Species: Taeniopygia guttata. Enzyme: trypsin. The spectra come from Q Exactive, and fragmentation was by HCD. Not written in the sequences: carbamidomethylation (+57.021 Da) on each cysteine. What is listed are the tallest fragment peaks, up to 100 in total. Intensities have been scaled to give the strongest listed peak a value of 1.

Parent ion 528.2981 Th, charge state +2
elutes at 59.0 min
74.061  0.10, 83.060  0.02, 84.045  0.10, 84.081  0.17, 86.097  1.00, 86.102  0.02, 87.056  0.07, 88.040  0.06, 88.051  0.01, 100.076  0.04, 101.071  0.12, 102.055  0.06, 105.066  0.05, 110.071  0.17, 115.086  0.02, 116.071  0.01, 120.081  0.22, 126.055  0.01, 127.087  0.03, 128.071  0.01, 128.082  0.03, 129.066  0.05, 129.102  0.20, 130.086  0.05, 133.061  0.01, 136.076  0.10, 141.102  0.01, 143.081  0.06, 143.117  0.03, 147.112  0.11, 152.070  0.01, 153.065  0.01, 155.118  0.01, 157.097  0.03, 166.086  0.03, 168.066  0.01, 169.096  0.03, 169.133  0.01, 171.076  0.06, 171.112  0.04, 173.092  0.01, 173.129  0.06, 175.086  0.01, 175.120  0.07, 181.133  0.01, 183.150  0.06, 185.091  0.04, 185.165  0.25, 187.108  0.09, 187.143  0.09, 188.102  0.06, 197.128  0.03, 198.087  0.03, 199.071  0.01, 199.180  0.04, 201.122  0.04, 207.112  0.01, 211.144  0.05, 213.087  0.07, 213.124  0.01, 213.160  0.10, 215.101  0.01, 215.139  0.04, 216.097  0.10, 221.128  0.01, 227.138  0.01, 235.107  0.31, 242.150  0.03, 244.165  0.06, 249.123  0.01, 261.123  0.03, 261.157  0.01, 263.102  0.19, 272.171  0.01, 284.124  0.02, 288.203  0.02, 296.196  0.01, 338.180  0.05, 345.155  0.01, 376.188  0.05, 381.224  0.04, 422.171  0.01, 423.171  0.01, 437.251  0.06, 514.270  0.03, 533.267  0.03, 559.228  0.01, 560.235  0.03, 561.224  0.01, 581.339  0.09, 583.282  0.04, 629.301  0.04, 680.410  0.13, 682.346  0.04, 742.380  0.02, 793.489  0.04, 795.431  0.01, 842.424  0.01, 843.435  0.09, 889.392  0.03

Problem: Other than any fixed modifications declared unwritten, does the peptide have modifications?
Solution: No, nothing to report.

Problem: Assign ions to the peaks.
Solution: 147.11 = y1, 244.17 = y2, 381.22 = y3, 581.34 = y5, 680.41 = y6, 793.49 = y7, 263.10 = b2, 376.19 = b3, 129.10 = y1-18, 130.09 = y1-17, 227.14 = y2-17, 88.04 = a1, 235.11 = a2, 173.13 = internal VT-28, 185.17 = internal LV-28, 201.12 = internal VT, 213.16 = internal LV, 261.16 = internal FL, 338.18 = internal TVH, 437.25 = internal VTVH, 74.06 = imm. T, 84.08 = imm. K-17, 86.10 = imm. L/I, 110.07 = imm. H, 120.08 = imm. F

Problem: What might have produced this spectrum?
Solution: DFLVTVHPK, probability 0.99

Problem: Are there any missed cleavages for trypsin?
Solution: No missed sites.